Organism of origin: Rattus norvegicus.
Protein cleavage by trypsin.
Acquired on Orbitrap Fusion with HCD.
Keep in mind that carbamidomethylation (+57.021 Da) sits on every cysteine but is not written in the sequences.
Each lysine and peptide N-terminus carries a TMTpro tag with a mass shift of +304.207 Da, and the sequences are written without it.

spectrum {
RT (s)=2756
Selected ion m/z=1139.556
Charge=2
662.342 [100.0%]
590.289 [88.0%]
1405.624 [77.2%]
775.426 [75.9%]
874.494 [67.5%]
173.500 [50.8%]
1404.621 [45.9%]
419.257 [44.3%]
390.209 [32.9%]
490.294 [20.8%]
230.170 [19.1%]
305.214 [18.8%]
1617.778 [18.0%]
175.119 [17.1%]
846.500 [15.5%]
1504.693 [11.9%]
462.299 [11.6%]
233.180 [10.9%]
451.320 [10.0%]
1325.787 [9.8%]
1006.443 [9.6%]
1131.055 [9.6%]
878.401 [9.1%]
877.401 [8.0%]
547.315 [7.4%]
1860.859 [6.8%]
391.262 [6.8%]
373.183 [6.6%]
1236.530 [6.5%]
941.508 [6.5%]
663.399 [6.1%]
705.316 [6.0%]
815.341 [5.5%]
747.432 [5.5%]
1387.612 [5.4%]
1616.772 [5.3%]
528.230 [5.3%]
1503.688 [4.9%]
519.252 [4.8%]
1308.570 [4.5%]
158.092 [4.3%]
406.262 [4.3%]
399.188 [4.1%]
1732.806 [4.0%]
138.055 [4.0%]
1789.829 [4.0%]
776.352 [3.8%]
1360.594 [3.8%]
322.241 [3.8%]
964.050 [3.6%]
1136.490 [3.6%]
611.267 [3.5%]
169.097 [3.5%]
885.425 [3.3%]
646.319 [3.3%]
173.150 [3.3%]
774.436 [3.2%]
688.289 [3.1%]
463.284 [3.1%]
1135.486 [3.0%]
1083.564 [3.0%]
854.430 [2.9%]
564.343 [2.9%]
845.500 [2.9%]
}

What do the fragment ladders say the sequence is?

In neutral form, the 2+ precursor at m/z 1139.556 has a mass of 2277.097 Da.

Beginning at water plus a proton (19.018), read the y ions from the C-terminus:
y1 175.119: +156.101 = R
y(n) 390.209: +215.090 = a gap (could be N + T, or Q + S, in either order)
y(n) 519.252: +129.043 = E
y(n) 590.289: +71.037 = A
y(n) 705.316: +115.027 = D
y(n) 776.352: +71.036 = A
y(n) 877.401: +101.049 = T
y(n) 1006.443: +129.042 = E
y(n) 1135.486: +129.043 = E
y(n) 1236.530: +101.044 = T
y(n) 1404.621: +168.091 = a gap (could be A + P, in either order)
y(n) 1503.688: +99.067 = V
y(n) 1616.772: +113.084 = L/I
Going from the last y ion to the whole peptide (MH+): 661.33 = an unread stretch

b series read N-terminus first; origin at a proton (1.007):
b1 419.257: +418.250 = N with the terminal +304.21
b2 490.294: +71.037 = A
b3 547.315: +57.021 = G
b4 662.342: +115.027 = D
b5 775.426: +113.084 = L/I
b6 874.494: +99.068 = V

These steps get as far as NAGDLV[168.091]TEETADAE[215.090]R, leaving the gaps open. I and L are not distinguished.

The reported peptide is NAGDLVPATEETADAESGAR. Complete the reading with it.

Gap 168.091 -> PA (168.090)
Gap 215.090 -> SGA (215.091)
Peptide mass: 2277.105 Da (calculated).

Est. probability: 99%
Interpreted peaks: y1-NH3 (158.09) | internal-PA (169.10) | y1 (175.12) | whole tag (305.21) | y4-NH3 (373.18) | y4 (390.21) | a1 (391.26) | internal-PATE (399.19) | b1 (419.26) | a2 (462.30) | b2 (490.29) | y5 (519.25) | internal-PATEE (528.23) | b3 (547.32) | y6 (590.29) | b4 (662.34) | y7-NH3 (688.29) | y7 (705.32) | a5 (747.43) | b5 (775.43) | y8 (776.35) | a6 (846.50) | b6 (874.49) | y9 (877.40) | y10 (1006.44) | prec-NH3++ (1131.06) | y11 (1135.49) | y11 M+1 (1136.49) | y12 (1236.53) | y14 (1404.62) | y14 M+1 (1405.62) | y15 (1503.69) | y16 (1616.77)